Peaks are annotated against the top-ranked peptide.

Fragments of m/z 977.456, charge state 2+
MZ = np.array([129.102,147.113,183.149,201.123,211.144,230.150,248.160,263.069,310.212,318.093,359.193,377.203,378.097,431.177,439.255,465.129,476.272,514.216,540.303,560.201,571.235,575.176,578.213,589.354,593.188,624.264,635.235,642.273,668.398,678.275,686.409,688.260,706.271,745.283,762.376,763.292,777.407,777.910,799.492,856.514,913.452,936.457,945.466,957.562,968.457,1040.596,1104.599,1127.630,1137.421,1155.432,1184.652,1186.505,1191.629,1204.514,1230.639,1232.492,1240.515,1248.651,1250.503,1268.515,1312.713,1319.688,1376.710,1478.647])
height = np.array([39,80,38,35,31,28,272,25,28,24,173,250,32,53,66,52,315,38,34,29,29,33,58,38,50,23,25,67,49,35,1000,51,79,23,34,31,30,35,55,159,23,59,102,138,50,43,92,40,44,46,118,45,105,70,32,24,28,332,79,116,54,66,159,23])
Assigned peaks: {"147.113": "y1 +K", "248.160": "y2 +T", "377.203": "y3 +E", "476.272": "y4 +V", "589.354": "y5 +I", "686.409": "y6 +P", "799.492": "y7 +L", "856.514": "y8 +G", "957.562": "y9 +T", "1104.599": "y10 +M[Oxidation]", "1191.629": "y11 +S", "1248.651": "y12 +G", "1319.688": "y13 +A", "1376.710": "y14 +G", "762.376": "y15^2 +M[Oxidation]", "201.123": "b2 +LS", "431.177": "b4 +DD", "578.213": "b5 +M[Oxidation]", "635.235": "b6 +G", "706.271": "b7 +A", "763.292": "b8 +G", "1155.432": "b12", "1268.515": "b13 +L", "1478.647": "b15 +PI", "129.102": "y1-H2O", "230.150": "y2-H2O", "359.193": "y3-H2O", "668.398": "y6-H2O", "1040.596": "y10-CH4SO", "1127.630": "y11-CH4SO", "1184.652": "y12-CH4SO", "1230.639": "y12-H2O", "1312.713": "y14-CH4SO", "514.216": "b5-CH4SO", "560.201": "b5-H2O", "571.235": "b6-CH4SO", "642.273": "b7-CH4SO", "688.260": "b7-H2O", "745.283": "b8-H2O", "1137.421": "b12-H2O", "1204.514": "b13-CH4SO", "1250.503": "b13-H2O", "678.275": "a7", "1240.515": "a13", "945.466": "precursor-CH4SO^2", "968.457": "precursor-H2O^2", "183.149": "internal LP-CO", "211.144": "internal LP", "263.069": "internal DM[Oxidation]", "310.212": "internal PIV", "318.093": "internal SDD", "378.097": "internal DDM[Oxidation]", "439.255": "internal PIVE", "465.129": "internal SDDM[Oxidation]", "540.303": "internal PIVET"}
Candidate: LSDDM[Oxidation]GAGSM[Oxidation]TGLPIVETK
Confidence: 0.99
Modified residues: oxidation on M5 and oxidation on M10 | Elemental formula: C80H136N20O32S2 | Matched intensity: 94% | Backbone bonds with an ion: 16 of 18 | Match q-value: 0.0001 | Neutral mass: 1952.897 Da | Stretches of unproven order: L1-S2

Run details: Protease used: trypsin. MS/MS on Orbitrap Exploris 480, fragmentation by HCD.